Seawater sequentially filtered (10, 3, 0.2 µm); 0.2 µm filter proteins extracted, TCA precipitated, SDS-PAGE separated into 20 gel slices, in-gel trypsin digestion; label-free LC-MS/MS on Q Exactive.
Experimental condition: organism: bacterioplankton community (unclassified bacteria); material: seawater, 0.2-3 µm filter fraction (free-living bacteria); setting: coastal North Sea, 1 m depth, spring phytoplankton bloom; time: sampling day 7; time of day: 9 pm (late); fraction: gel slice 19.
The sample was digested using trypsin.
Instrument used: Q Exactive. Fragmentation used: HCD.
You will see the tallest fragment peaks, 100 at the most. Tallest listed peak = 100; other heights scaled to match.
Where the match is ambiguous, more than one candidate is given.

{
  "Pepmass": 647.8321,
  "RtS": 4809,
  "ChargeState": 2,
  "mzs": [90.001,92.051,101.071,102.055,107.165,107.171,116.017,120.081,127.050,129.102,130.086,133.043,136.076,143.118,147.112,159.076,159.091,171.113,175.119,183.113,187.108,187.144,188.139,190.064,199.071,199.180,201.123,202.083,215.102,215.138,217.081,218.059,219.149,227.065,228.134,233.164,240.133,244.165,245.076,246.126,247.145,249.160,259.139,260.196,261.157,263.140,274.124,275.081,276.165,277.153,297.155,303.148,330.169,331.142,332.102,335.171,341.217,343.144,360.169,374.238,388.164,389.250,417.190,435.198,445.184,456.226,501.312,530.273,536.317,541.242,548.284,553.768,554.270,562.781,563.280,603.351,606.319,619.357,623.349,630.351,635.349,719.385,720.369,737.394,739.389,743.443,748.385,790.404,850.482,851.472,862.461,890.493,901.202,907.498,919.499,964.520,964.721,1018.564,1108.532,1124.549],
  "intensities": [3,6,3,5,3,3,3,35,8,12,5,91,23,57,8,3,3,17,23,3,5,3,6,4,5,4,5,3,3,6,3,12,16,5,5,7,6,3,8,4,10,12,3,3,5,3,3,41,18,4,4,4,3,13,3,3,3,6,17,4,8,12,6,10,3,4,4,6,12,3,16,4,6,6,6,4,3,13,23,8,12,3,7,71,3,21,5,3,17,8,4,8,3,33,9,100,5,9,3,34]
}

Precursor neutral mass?
Subtract 1.00728 from the m/z and multiply the result by 2: 1293.650 Da.

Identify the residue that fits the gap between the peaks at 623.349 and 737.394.
Measured gap 114.045 versus residue mass 114.043: a match to asparagine (N).

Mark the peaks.
m/z 964.520: y(9)
m/z 133.043: imm. C(cam)
m/z 737.394: y(6)
m/z 143.118: a(2)
m/z 275.081: int C[Carbamidomethyl]GG
m/z 120.081: imm. F
m/z 1124.549: y(10)
m/z 907.498: y(8)
m/z 623.349: y(5)
m/z 175.119: y(1)
m/z 171.113: b(2)
m/z 850.482: y(7)
m/z 360.169: a(4)
m/z 331.142: b(3)
m/z 218.059: int C[Carbamidomethyl]G
m/z 388.164: b(4)
m/z 233.164: int FI-CO
m/z 720.369: y(6)-NH3
m/z 554.270: y(10)-NH3++
m/z 563.280: y(10)++ isotope
m/z 562.781: y(10)++
m/z 417.190: a(5)
m/z 201.123: int IS
m/z 228.134: int IN
m/z 261.157: int FI
m/z 553.768: y(10)-H2O++
m/z 246.126: int LC[Carbamidomethyl]-CO
m/z 303.148: a(3)
m/z 190.064: int C[Carbamidomethyl]G-CO
m/z 183.113: int IS-H2O
m/z 719.385: y(6)-H2O
m/z 606.319: y(5)-NH3
m/z 445.184: b(5)
m/z 274.124: int LC[Carbamidomethyl]

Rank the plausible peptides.
GLC[Carbamidomethyl]GGINTFISR - 99%

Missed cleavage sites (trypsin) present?
Missed cleavages: none.